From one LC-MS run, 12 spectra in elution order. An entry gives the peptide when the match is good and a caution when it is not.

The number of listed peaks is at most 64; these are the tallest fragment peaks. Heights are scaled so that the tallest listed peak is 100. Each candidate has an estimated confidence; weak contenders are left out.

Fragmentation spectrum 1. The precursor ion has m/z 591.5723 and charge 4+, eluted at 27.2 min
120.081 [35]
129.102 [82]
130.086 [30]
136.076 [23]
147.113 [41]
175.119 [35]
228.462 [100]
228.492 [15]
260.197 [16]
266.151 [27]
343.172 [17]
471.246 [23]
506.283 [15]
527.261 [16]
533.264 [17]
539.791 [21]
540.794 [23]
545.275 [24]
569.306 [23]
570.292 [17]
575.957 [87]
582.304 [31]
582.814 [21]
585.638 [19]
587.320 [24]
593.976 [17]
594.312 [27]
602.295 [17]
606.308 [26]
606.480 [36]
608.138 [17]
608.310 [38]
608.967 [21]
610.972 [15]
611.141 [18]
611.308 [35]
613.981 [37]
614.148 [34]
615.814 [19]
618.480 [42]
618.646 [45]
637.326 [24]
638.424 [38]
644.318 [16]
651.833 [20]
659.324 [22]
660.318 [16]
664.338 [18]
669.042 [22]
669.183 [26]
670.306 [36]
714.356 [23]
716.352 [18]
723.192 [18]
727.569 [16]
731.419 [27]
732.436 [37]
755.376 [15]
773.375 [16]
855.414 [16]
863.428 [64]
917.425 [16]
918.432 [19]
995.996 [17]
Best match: RRPSVPQEQHSHSAQPPALLK
Confidence in the match: probable, 90%
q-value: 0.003
Interpreted peaks: y1-H2O at 129.102 | y1-NH3 at 130.086 | y1 at 147.113 | y2 at 260.197 | int(PPA) at 266.151 | b14^3+ at 533.264 | b9^2+ at 539.791 | b15^3+ at 575.957 | parent-NH3^4+ at 587.320 | y6 at 638.424 | b11^2+ at 651.833 | b18^3+ at 664.338 | b13-NH3^2+ at 755.376 | b15^2+ at 863.428 | b18^2+ at 995.996

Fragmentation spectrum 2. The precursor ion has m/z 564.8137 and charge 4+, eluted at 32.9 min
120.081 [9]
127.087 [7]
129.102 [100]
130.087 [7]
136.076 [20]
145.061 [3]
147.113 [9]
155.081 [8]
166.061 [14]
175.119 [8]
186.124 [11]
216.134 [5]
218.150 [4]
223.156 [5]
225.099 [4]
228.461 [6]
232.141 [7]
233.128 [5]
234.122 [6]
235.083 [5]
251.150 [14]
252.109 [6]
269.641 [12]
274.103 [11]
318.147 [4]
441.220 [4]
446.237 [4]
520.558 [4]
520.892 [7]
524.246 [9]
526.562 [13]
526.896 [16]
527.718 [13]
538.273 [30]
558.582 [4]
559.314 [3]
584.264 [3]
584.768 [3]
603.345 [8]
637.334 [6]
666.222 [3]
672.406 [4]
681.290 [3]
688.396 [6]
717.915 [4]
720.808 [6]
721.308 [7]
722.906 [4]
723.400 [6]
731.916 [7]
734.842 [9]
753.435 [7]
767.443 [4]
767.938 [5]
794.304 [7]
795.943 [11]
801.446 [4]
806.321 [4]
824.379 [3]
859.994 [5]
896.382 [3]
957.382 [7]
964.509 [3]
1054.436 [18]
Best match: SYLRRPAVVYIGSAGKPHER
Confidence in the match: probable, 90%
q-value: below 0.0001
Interpreted peaks: imm(Y) at 136.076 | y1 at 175.119 | y4^2+ at 269.641 | y3 at 441.220 | y4 at 538.273 | b10^2+ at 603.345 | b12^2+ at 688.396 | b13-H2O^2+ at 722.906 | y6 at 723.400 | b13^2+ at 731.916 | b14^2+ at 767.443 | b14^2+ M+1 at 767.938 | b15^2+ at 795.943 | b16^2+ at 859.994

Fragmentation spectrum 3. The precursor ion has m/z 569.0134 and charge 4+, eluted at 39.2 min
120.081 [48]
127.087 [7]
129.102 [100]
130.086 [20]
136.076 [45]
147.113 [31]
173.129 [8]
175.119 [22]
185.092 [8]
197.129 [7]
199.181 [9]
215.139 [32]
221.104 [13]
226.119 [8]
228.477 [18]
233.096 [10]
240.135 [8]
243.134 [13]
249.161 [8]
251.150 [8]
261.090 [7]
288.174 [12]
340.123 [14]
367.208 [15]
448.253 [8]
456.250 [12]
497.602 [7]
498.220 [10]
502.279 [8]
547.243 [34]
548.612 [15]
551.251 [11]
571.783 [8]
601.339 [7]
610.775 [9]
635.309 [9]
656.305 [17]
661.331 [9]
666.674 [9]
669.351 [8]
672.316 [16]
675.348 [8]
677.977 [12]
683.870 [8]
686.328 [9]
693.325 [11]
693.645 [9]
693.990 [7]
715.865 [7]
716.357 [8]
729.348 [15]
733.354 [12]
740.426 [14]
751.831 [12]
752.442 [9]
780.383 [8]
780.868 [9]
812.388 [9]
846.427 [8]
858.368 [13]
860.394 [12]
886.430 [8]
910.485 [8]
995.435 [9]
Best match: LEMEM[Oxidation]EAARHEHQVM[Oxidation]LMR
Confidence in the match: unlikely, 20%
Runners-up: LEM[Oxidation]EMEAARHEHQVM[Oxidation]LMR (unlikely, 15%); LEMEM[Oxidation]EAARHEHQVMLM[Oxidation]R (unlikely, 10%); LEM[Oxidation]EMEAARHEHQVMLM[Oxidation]R (unlikely, 10%); another sequence or form (possible, 45%)
Interpreted peaks, taking the likeliest candidate: y1 at 175.119 | a2 at 215.139 | b2 at 243.134 | y4-CH4SO at 502.279 | y13^2+ at 812.388

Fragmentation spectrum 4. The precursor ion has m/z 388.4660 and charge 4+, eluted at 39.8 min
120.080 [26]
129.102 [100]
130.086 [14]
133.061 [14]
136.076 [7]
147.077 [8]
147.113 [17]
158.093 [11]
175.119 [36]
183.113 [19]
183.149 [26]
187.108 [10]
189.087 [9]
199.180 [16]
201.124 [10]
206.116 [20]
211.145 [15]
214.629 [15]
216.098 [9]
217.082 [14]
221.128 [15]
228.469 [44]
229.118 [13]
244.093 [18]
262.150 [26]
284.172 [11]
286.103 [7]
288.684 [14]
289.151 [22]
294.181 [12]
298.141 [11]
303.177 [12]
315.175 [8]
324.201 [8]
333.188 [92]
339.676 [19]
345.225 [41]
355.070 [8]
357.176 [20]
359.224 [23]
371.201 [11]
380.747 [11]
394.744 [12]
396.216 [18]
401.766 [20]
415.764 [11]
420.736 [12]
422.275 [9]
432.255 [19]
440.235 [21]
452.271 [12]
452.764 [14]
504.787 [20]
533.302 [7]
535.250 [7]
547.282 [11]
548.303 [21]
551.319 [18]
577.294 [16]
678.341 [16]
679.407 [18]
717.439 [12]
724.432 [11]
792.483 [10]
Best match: LDQVSSEIKEKFK
Confidence in the match: confident, 99%
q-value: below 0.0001
Interpreted peaks: imm(F) at 120.080 | y1-H2O at 129.102 | y1-NH3 at 130.086 | y1 at 147.113 | a2 at 201.124 | b2 at 229.118 | y2 at 294.181 | b3 at 357.176 | y3 at 422.275 | y7-H2O^2+ at 452.271 | y7-NH3^2+ at 452.764 | y8^2+ at 504.787 | y4-H2O at 533.302 | y9^2+ at 548.303 | y4 at 551.319 | y5 at 679.407
Likely interfering peptide: HGKAPILIATDVASR, charge 4, m/z 387.98; its peaks: y1 at 175.119 | y2 at 262.150 | y3 at 333.188 | y4 at 432.255 | y5 at 547.282 | b7 at 717.439

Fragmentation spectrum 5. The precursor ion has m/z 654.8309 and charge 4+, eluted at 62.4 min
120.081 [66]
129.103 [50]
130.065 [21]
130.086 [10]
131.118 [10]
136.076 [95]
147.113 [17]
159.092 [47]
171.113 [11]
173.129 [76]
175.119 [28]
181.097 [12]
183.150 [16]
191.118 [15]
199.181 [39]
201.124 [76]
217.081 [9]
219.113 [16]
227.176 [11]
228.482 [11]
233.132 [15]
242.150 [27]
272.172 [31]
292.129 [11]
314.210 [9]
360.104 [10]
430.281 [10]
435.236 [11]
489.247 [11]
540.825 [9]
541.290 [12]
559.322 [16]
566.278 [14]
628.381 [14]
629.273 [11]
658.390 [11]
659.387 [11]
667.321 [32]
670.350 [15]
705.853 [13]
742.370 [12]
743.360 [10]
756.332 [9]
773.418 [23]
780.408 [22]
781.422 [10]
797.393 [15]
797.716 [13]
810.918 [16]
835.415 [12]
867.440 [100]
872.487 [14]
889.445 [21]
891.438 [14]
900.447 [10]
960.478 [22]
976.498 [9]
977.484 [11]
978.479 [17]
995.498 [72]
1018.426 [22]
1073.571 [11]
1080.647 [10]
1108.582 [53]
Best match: LLDEDLDKTLEENKAFISHEEK
Confidence in the match: possible, 60%
Runners-up: another sequence or form (possible, 40%)
Interpreted peaks: imm(F) at 120.081 | y1-H2O at 129.103 | y1-NH3 at 130.086 | y1 at 147.113 | a2 at 199.181 | b2 at 227.176 | a3 at 314.210 | y6 at 742.370 | y20^3+ at 797.393 | y7 at 889.445 | y8 at 960.478
Likely interfering peptide: TVIQSLTMYPR, charge 2, m/z 654.85; its peaks: y1 at 175.119 | b2 at 201.124 | y2 at 272.172 | y3 at 435.236 | y4 at 566.278 | y5 at 667.321 | y6 at 780.408 | y7 at 867.440 | y8 at 995.498 | y9 at 1108.582

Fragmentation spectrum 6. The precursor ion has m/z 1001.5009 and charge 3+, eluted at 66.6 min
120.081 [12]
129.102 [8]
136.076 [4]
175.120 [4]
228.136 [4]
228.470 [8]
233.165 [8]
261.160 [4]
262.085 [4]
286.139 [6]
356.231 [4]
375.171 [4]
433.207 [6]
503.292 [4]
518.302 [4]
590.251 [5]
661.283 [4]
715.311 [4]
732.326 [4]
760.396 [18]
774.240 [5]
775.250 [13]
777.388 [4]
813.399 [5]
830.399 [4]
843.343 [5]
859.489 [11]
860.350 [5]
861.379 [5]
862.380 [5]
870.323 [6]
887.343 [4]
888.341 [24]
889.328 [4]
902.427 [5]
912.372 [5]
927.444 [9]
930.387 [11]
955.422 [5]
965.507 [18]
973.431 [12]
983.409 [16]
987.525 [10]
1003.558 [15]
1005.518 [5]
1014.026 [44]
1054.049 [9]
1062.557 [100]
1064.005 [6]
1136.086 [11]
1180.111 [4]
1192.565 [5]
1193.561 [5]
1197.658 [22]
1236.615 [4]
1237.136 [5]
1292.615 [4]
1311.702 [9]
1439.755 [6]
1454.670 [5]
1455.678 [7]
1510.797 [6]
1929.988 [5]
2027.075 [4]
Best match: GVGGLM[Oxidation]NSFPPPQGHAQNPLQVGAELQSR
Confidence in the match: probable, 90%
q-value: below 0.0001
Interpreted peaks: imm(F) at 120.081 | a2 at 129.102 | y1 at 175.120 | int(QV) at 228.136 | int(M[Oxidation]N) at 262.085 | int(LM[Oxidation]N) at 375.171 | y4 at 503.292 | b8-NH3 at 715.311 | b8 at 732.326 | y7 at 760.396 | b9-H2O at 861.379 | b9-NH3 at 862.380 | y18^2+ at 965.507 | y9 at 987.525 | y19-NH3^2+ at 1005.518 | y19^2+ at 1014.026 | y20-NH3^2+ at 1054.049 | y20^2+ at 1062.557 | b21-NH3^2+ at 1064.005 | y21^2+ at 1136.086 | y11 at 1197.658 | y23^2+ at 1236.615 | y12 at 1311.702 | y13 at 1439.755 | y14 at 1510.797 | y18 at 1929.988 | y19 at 2027.075

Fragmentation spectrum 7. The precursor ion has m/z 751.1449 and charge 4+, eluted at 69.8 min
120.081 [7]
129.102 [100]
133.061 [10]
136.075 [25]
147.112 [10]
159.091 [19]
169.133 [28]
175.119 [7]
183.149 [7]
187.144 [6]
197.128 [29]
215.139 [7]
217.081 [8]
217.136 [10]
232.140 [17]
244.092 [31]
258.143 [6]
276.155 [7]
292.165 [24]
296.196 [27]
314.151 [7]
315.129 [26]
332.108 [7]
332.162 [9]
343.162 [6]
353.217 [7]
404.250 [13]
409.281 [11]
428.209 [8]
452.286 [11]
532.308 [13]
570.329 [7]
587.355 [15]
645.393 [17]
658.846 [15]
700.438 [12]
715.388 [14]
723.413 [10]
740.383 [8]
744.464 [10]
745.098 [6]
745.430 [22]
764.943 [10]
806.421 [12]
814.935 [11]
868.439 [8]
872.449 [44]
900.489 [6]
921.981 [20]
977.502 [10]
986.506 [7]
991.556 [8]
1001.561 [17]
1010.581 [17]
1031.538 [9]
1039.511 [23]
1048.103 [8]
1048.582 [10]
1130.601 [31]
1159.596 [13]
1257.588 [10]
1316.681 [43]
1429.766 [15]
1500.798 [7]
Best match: YKPVVLTDDQVDQALWEEQVLQKEK
Confidence in the match: confident, 99%
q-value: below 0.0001
Interpreted peaks: y1-H2O at 129.102 | imm(Y) at 136.075 | y1 at 147.112 | imm(W) at 159.091 | int(PV-CO) at 169.133 | int(LT-CO) at 187.144 | int(PV) at 197.128 | int(LT) at 215.139 | int(TD) at 217.081 | int(DQ) at 244.092 | y2-H2O at 258.143 | y2 at 276.155 | b2 at 292.165 | int(PVV) at 296.196 | int(DQA) at 315.129 | int(TDD) at 332.108 | int(DQV) at 343.162 | y3 at 404.250 | int(PVVL) at 409.281 | y4 at 532.308 | b5-NH3 at 570.329 | b5 at 587.355 | y5 at 645.393 | y10^2+ at 658.846 | b6 at 700.438 | y11^2+ at 715.388 | y6 at 744.464 | y13-NH3^2+ at 806.421 | y13^2+ at 814.935 | y14^2+ at 872.449 | y15^2+ at 921.981 | y16-NH3^2+ at 977.502 | y8 at 1001.561 | b9 at 1031.538 | y9 at 1130.601 | b10 at 1159.596 | y10 at 1316.681 | y11 at 1429.766 | y12 at 1500.798

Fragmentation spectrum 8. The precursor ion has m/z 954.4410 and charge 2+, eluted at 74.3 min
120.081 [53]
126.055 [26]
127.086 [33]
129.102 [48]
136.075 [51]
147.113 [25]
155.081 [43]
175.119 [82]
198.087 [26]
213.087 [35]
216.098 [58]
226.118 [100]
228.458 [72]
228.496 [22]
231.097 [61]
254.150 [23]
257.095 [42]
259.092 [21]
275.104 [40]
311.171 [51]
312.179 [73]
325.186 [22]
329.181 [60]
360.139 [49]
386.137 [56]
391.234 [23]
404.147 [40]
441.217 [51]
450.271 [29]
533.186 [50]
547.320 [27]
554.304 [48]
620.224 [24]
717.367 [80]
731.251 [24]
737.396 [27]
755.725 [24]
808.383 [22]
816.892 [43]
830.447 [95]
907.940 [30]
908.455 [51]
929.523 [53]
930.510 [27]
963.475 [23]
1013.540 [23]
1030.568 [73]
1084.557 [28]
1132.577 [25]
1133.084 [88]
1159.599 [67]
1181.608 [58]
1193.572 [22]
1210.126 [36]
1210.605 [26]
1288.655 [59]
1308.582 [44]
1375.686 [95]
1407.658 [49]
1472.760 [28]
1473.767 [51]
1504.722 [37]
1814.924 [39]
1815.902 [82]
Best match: [Acetyl]-MTEESEETVLYIEHR
Confidence in the match: confident, 99%
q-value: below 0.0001
Interpreted peaks: imm(Y) at 136.075 | y1 at 175.119 | int(TE-H2O) at 213.087 | int(TE) at 231.097 | b2-H2O at 257.095 | int(EE) at 259.092 | b2 at 275.104 | y2 at 312.179 | int(TEE) at 360.139 | b3-H2O at 386.137 | b3 at 404.147 | y3 at 441.217 | b4 at 533.186 | y4 at 554.304 | b5 at 620.224 | y5 at 717.367 | b6-H2O at 731.251 | y13-H2O^2+ at 808.383 | y6 at 830.447 | y7 at 929.523 | y8-NH3 at 1013.540 | y8 at 1030.568 | y9 at 1159.599 | y10 at 1288.655 | y11 at 1375.686 | y12 at 1504.722

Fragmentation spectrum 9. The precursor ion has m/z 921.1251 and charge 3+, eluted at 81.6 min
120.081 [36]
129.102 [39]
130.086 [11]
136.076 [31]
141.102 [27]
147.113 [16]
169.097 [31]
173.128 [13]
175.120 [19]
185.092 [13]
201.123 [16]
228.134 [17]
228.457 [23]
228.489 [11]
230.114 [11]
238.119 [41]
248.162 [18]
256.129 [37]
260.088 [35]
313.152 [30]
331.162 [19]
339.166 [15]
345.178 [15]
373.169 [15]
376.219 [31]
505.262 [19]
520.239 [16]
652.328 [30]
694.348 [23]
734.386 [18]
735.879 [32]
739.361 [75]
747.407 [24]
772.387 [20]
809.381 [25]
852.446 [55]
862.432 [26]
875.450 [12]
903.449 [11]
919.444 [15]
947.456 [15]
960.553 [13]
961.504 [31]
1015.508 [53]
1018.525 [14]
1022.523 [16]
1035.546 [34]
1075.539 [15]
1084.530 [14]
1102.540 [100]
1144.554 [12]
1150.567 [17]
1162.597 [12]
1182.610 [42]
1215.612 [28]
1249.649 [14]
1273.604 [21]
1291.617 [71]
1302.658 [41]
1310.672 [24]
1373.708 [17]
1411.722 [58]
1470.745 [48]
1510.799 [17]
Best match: SGDIFKVDVGGSEPASLSYLSFEGATK
Confidence in the match: confident, 99%
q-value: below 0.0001
Interpreted peaks: imm(F) at 120.081 | y1-H2O at 129.102 | y1-NH3 at 130.086 | imm(Y) at 136.076 | int(PA-CO) at 141.102 | y1 at 147.113 | int(PA) at 169.097 | int(SL-CO) at 173.128 | int(SL) at 201.123 | int(GAT) at 230.114 | int(PAS-H2O) at 238.119 | y2 at 248.162 | int(PAS) at 256.129 | b3 at 260.088 | a4 at 345.178 | b4 at 373.169 | y4 at 376.219 | y5 at 505.262 | b5 at 520.239 | y6 at 652.328 | y14^2+ at 735.879 | y7 at 739.361 | b7 at 747.407 | y8 at 852.446 | b8 at 862.432 | b9 at 961.504 | y9 at 1015.508 | b10 at 1018.525 | b11 at 1075.539 | y10-H2O at 1084.530 | y10 at 1102.540 | b12-H2O at 1144.554 | y11 at 1215.612 | b13-H2O at 1273.604 | b13 at 1291.617 | y12 at 1302.658 | y13 at 1373.708 | y14 at 1470.745
Likely interfering peptide: TTQVTQFILDNYIER, charge 2, m/z 920.98; its peaks: y1 at 175.120 | b3 at 331.162 | y5 at 694.348 | y6 at 809.381 | y8 at 1035.546 | y9 at 1182.610 | y10 at 1310.672 | y11 at 1411.722 | y12 at 1510.799

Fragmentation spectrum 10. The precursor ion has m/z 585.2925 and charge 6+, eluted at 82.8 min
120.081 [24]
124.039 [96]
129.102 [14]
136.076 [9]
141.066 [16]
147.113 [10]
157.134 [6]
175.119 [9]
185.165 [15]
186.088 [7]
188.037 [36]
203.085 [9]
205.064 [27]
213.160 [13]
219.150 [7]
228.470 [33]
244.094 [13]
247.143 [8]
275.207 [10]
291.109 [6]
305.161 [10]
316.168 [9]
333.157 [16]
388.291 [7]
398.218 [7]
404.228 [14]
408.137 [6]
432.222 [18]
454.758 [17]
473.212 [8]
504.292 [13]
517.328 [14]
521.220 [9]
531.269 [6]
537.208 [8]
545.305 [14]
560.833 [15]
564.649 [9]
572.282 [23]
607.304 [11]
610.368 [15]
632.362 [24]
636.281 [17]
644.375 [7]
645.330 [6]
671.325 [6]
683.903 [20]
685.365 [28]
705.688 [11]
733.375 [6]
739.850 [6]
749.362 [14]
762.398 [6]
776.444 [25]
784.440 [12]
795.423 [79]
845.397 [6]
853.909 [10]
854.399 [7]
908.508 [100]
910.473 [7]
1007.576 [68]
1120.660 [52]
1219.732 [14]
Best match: MALIQM[Oxidation]GSVEEAVQALIDLHNHDLGENHHLR
Confidence in the match: probable, 90%
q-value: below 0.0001
Interpreted peaks: y1 at 175.119 | b2 at 203.085 | b3 at 316.168 | y13^3+ at 531.269 | y15^3+ at 607.304 | y11^2+ at 671.325 | y12^2+ at 739.850 | y7-NH3 at 845.397 | y14^2+ at 853.909
Likely interfering peptide: GM[Oxidation]GGAFVLVLYDEIKK, charge 3, m/z 585.98; its peaks: y1 at 147.113 | b2 at 205.064 | y2 at 275.207 | y3 at 388.291 | y5 at 632.362 | b7 at 636.281 | b8 at 749.362 | y6 at 795.423 | y7 at 908.508 | y8 at 1007.576 | y9 at 1120.660 | y10 at 1219.732

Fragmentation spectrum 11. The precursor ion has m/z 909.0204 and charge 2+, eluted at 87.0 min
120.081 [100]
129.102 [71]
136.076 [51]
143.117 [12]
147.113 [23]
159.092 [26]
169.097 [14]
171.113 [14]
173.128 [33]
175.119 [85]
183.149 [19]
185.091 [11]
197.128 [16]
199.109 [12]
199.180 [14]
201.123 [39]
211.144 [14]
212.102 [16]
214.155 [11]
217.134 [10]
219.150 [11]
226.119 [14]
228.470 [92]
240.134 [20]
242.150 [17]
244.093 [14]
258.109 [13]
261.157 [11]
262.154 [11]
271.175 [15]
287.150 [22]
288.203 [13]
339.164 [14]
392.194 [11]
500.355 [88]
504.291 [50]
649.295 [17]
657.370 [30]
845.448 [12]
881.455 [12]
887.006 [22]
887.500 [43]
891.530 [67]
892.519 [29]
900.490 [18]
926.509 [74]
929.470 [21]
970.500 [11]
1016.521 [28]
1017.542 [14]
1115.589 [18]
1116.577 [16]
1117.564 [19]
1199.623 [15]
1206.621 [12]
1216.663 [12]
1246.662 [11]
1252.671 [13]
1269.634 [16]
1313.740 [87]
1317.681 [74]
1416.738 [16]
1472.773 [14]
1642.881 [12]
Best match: TVFRPPLDIYDVLIR
Confidence in the match: confident, 99%
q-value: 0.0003
Interpreted peaks: imm(F) at 120.081 | imm(Y) at 136.076 | a2 at 173.128 | y1 at 175.119 | int(PL-CO) at 183.149 | b2 at 201.123 | int(PL) at 211.144 | y2-NH3 at 271.175 | y2 at 288.203 | y4 at 500.355 | b4 at 504.291 | y11^2+ at 657.370 | y7 at 891.530 | b8 at 926.509 | y11 at 1313.740 | b11 at 1317.681 | b12 at 1416.738

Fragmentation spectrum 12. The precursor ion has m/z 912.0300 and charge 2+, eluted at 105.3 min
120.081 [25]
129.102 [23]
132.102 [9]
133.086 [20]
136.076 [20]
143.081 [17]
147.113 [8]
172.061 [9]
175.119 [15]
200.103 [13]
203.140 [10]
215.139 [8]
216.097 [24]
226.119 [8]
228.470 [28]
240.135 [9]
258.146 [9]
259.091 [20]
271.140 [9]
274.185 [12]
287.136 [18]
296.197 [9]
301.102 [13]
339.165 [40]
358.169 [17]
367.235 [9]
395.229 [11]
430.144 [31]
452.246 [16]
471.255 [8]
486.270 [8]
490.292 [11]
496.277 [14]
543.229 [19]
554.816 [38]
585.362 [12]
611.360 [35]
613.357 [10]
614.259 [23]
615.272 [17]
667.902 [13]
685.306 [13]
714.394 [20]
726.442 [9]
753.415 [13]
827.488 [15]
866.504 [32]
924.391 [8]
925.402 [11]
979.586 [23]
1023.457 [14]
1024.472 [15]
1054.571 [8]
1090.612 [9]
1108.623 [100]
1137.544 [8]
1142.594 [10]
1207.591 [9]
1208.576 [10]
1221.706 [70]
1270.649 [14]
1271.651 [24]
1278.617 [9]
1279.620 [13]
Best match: [Gln->pyro-Glu]-QAVITKELIEIISGAAAL
Confidence in the match: confident, 99%
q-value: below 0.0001
Interpreted peaks: y1 at 132.102 | int(GAA) at 200.103 | y2 at 203.140 | int(SGA) at 216.097 | int(ISG-H2O) at 240.135 | int(ISG) at 258.146 | int(GAAA) at 271.140 | int(SGAA) at 287.136 | a4 at 367.235 | b4 at 395.229 | y6-H2O at 471.255 | b9^2+ at 490.292 | b5 at 496.277 | b10^2+ at 554.816 | b11^2+ at 611.360 | b12^2+ at 667.902 | b7 at 753.415 | b8 at 866.504 | b9 at 979.586 | b10-H2O at 1090.612 | b10 at 1108.623 | b11 at 1221.706

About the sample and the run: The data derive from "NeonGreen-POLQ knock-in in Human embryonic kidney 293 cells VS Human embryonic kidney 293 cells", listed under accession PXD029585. Source organism: Homo sapiens. Proteolytic enzyme: trypsin. The spectra come from Orbitrap Exploris 480, and fragmentation was by HCD.